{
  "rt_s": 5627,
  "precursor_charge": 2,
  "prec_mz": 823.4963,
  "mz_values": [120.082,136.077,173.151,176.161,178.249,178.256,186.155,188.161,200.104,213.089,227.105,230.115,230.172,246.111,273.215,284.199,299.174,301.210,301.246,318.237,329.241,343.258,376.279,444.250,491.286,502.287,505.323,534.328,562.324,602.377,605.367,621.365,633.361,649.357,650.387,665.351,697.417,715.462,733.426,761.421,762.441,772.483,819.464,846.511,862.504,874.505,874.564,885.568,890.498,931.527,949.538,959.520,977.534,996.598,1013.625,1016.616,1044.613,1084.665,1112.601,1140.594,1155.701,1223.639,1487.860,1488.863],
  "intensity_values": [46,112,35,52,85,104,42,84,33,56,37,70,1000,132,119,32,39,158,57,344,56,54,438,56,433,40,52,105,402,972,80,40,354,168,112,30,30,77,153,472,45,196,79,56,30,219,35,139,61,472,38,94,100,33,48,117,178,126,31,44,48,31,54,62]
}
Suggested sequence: (+229.16)-AW(+3.99)AAQLGLPEK(+229.16)
Assignment confidence: 90%
PTMs: a TMT 6/10/11-plex tag on the N-terminus, oxidation to kynurenine on W2 and a TMT 6/10/11-plex tag on K11; Precursor mass error: +10.7 ppm; Share of listed intensity explained: 72%; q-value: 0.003; From protein: NH(3)-dependent NAD(+) synthetase (nadE, B8FWX5); Residues: 176-186; Organism: Desulfitobacterium hafniense
Fragment matches:
* 200.104 = internal AQ
* 227.105 = internal PE
* 230.172 = intact tag
* 273.215 = a1
* 284.199 = internal LGL
* 299.174 = internal QLG
* 301.210 = b1
* 376.279 = y1
* 491.286 = b2
* 505.323 = y2
* 534.328 = a3
* 562.324 = b3
* 602.377 = y3
* 605.367 = a4
* 633.361 = b4
* 715.462 = y4
* 733.426 = a5
* 761.421 = b5
* 772.483 = y5
* 846.511 = a6
* 874.505 = b6
* 885.568 = y6
* 931.527 = b7
* 996.598 = y7-NH3
* 1013.625 = y7
* 1016.616 = a8
* 1044.613 = b8
* 1084.665 = y8
* 1155.701 = y9

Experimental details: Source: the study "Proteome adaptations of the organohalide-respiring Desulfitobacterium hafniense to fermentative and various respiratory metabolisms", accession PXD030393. Source organism: Desulfitobacterium hafniense DCB-2. Sample conditions: strain: DCB-2; material: cells; extract: OFF-Gel peptide fraction; fraction: 07. The peptides come from proteins digested with trypsin. The peptide ions were fragmented by HCD; the mass spectrometer was Orbitrap Fusion Lumos.